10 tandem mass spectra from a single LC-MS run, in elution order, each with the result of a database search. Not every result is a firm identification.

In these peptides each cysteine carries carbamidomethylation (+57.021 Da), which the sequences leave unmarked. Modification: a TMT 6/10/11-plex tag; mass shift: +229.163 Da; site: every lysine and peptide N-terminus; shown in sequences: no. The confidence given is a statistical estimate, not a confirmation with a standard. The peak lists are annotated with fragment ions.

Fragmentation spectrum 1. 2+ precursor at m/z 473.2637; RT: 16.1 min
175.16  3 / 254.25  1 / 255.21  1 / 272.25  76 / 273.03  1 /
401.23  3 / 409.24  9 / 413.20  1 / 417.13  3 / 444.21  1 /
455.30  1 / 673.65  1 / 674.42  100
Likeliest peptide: unidentified
Observed mass: 944.513 Da

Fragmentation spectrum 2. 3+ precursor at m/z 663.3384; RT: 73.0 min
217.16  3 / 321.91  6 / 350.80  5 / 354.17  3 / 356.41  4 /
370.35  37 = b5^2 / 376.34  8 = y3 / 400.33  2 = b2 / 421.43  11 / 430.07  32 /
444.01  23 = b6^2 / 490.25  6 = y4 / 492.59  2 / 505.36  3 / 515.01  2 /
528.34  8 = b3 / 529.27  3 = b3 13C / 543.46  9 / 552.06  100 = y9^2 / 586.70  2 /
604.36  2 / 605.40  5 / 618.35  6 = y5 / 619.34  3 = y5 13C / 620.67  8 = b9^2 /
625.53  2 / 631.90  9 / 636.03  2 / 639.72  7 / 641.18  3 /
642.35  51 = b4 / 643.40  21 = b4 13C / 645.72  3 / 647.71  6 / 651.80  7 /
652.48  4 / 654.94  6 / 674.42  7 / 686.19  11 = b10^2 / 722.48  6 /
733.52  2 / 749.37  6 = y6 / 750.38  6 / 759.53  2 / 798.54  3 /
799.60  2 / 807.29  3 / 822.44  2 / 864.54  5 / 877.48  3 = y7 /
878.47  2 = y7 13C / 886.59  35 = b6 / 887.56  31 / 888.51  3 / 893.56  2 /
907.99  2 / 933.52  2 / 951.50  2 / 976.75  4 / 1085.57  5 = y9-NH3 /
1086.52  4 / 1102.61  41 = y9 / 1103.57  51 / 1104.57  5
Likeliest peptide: GLQNPFPQQMQNNSR
Probability: 99%
Modified residues: only the fixed ones
Observed mass: 1986.993 Da

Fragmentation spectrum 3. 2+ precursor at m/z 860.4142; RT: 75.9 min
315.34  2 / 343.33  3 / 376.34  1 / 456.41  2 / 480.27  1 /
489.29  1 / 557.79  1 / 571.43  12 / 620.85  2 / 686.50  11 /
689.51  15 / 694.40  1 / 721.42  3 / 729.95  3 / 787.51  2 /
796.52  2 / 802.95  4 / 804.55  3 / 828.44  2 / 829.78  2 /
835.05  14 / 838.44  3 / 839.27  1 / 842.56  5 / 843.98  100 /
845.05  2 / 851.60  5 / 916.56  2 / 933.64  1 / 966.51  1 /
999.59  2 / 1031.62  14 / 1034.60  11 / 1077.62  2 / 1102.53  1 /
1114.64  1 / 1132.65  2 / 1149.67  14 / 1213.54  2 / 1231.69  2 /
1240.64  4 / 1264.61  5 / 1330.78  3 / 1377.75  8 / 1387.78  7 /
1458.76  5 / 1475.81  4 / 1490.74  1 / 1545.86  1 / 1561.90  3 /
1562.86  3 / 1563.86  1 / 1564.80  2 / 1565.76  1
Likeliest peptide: unidentified
Observed mass: 1718.814 Da

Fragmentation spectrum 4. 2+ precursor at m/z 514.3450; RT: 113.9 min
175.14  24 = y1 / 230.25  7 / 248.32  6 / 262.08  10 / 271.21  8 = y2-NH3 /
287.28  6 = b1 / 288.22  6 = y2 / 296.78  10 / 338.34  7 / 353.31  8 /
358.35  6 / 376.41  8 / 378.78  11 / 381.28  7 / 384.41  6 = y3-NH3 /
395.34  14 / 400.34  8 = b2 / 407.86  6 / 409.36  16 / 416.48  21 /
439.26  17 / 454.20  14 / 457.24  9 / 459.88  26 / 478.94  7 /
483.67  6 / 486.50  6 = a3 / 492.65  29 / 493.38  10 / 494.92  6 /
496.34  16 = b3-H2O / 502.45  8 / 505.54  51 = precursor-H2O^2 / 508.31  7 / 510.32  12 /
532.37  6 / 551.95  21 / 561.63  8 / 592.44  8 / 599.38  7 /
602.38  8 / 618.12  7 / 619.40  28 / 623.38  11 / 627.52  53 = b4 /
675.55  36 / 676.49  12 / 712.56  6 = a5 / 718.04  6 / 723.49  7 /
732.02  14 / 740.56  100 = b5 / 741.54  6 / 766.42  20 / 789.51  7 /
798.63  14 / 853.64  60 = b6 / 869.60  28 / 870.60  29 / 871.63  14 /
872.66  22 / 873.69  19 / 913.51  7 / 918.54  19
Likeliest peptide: GLNLLIR
Probability: 55%
Observed mass: 1026.675 Da

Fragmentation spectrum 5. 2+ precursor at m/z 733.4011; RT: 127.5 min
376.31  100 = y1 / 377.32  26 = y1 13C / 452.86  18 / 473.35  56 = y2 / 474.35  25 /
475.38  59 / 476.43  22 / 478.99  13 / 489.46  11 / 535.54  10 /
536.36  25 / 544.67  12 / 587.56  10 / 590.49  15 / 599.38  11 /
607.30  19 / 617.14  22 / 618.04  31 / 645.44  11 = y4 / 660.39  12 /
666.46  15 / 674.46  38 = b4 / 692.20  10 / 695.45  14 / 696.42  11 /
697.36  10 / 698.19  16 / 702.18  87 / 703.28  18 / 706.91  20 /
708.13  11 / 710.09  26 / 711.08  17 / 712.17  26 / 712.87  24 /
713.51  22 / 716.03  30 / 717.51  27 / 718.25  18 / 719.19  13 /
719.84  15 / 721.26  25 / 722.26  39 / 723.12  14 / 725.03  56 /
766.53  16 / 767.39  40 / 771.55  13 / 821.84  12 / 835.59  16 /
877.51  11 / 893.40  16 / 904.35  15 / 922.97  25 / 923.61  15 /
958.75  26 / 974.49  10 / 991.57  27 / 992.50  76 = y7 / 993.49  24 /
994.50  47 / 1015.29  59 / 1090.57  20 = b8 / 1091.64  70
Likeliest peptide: EDSIFGDPK
Probability: 55%
Observed mass: 1464.788 Da

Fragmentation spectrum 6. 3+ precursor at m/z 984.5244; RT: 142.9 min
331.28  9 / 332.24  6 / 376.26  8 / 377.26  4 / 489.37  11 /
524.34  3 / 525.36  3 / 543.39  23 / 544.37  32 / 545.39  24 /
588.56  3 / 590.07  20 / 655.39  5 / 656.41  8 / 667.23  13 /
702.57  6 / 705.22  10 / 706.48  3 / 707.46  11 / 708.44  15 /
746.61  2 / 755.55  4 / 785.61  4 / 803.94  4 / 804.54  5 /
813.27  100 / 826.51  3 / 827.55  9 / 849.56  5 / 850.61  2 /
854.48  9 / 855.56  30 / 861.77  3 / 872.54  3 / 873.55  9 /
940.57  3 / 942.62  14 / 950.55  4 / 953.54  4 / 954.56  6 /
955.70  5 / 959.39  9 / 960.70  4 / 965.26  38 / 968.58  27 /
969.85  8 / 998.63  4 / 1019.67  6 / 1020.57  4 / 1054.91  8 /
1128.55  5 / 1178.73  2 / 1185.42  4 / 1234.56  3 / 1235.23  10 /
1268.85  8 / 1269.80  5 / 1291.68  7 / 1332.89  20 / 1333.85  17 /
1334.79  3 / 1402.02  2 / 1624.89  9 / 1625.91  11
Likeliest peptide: no reliable match
Observed mass: 2950.551 Da

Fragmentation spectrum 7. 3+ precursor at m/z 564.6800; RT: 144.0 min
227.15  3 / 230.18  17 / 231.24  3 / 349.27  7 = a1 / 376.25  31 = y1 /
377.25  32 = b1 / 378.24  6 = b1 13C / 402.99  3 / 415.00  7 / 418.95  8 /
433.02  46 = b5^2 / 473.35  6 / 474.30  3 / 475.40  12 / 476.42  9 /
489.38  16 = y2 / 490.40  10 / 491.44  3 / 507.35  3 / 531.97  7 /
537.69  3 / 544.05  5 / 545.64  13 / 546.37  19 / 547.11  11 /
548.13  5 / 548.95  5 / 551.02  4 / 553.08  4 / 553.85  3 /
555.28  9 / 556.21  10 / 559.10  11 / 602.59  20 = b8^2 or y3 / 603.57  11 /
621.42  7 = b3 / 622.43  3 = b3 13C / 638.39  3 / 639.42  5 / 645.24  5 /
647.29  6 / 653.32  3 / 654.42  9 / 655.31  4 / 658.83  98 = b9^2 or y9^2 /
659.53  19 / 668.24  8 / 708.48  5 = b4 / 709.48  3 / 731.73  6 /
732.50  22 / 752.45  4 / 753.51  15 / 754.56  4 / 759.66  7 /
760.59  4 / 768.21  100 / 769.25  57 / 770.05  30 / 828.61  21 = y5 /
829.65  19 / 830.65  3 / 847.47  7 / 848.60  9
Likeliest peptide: FPFSRPELLK
Probability: 99%
Modified residues: only the fixed ones
Observed mass: 1691.018 Da

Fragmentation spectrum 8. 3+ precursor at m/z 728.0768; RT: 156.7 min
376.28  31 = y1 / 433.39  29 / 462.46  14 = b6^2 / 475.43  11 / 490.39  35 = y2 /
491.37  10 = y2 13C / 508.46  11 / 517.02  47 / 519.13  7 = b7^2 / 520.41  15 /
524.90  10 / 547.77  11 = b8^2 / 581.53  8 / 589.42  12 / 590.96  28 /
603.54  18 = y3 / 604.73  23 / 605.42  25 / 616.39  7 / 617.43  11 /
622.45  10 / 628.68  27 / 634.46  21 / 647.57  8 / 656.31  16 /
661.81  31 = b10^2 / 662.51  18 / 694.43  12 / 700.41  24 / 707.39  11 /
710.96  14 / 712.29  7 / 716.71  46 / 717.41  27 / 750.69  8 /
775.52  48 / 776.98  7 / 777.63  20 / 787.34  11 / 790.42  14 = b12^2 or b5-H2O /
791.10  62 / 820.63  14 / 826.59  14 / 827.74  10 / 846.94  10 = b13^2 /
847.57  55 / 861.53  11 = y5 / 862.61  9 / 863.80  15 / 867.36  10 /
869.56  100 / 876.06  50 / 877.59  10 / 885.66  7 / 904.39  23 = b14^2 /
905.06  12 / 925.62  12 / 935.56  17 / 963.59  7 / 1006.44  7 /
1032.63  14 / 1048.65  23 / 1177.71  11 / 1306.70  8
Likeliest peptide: HSIQLDLGDLEELNK
Probability: 65%
Observed mass: 2181.209 Da

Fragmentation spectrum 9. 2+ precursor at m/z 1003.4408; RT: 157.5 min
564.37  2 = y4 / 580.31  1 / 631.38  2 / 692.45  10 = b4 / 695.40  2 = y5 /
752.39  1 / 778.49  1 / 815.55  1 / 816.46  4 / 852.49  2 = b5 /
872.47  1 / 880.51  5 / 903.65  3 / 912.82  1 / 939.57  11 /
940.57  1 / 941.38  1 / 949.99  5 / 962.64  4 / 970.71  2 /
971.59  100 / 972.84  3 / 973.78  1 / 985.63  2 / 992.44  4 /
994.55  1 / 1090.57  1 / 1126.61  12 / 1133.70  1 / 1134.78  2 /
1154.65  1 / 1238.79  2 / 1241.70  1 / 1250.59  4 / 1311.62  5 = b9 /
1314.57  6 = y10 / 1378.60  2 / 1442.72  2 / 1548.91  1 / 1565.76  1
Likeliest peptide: FSLDCPSCDMM[Oxidation]ELR
Probability: 85%
Modified residues: oxidation on M11
Observed mass: 2004.867 Da

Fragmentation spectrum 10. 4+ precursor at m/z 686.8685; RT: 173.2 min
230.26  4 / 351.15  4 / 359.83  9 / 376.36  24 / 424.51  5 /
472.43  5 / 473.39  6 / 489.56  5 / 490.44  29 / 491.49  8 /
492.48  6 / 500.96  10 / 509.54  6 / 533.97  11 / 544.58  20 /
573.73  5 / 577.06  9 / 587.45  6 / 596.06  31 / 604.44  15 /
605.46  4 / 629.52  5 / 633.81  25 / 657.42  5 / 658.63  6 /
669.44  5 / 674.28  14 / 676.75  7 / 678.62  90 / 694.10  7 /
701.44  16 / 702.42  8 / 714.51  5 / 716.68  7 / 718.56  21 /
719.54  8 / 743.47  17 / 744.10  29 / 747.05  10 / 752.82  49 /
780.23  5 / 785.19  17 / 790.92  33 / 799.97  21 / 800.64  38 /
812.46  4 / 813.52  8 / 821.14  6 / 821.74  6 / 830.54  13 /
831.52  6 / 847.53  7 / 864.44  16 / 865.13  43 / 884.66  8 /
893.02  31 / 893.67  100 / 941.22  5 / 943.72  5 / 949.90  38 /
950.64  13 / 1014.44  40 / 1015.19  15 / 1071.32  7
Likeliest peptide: unknown
Observed mass: 2743.445 Da

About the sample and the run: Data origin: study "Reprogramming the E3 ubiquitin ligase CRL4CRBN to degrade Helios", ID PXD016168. The sample comes from Homo sapiens. Sample conditions: run type: fraction series; strain: Jurkat; material: cells; health: T-cell acute lymphoblastic leukemia cell line; time: 4 hours; tmt channels: vehicle (DMSO) x3, ALV1 1 µM, ALV2 1 µM; fraction: 16. The digestion used trypsin. Which instrument and fragmentation? Orbitrap Fusion Lumos and CID. The fragment scans are low resolution (about ±0.5 m/z).